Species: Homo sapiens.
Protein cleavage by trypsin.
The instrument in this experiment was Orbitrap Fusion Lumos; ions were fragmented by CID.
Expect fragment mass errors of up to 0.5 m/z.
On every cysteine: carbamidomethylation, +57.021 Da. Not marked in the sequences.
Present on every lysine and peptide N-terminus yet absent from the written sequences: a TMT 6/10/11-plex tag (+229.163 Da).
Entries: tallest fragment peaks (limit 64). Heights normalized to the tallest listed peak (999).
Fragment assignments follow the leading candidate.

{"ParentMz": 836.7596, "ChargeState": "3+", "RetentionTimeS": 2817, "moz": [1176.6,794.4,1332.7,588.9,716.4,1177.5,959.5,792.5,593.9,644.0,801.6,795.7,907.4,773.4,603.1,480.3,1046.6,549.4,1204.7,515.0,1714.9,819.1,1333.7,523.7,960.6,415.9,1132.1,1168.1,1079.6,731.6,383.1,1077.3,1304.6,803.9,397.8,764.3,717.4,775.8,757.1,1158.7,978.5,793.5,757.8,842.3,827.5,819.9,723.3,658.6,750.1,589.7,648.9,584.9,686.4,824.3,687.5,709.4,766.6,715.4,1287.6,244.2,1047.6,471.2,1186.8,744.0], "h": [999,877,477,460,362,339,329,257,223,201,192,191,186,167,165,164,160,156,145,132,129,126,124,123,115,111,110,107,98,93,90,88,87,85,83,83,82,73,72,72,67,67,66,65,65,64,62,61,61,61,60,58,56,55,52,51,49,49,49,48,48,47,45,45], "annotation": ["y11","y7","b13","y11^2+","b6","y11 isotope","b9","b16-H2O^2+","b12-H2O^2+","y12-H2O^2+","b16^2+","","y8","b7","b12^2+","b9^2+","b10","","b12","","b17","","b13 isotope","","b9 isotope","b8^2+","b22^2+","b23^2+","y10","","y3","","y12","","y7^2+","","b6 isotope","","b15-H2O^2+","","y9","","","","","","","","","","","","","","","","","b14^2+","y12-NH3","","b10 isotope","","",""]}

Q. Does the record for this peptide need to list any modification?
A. No reportable modification.

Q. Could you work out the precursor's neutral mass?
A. Evaluating 3 × (m/z − 1.00728) gives 2507.257 Da.

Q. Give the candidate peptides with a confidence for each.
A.
  ASGSALGGESSAQPTALPQGEHAR - 99%

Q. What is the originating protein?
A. Protein GREB1 (GREB1, Q4ZG55), residues 1136 to 1159.

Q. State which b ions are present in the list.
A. b6, b7, b8, b9, b10, b12, b13, b14, b16, b17, b22 and b23.

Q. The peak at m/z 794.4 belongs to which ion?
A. That peak, m/z 794.4, is y7: the last 7 residues (PQGEHAR), charge 1+.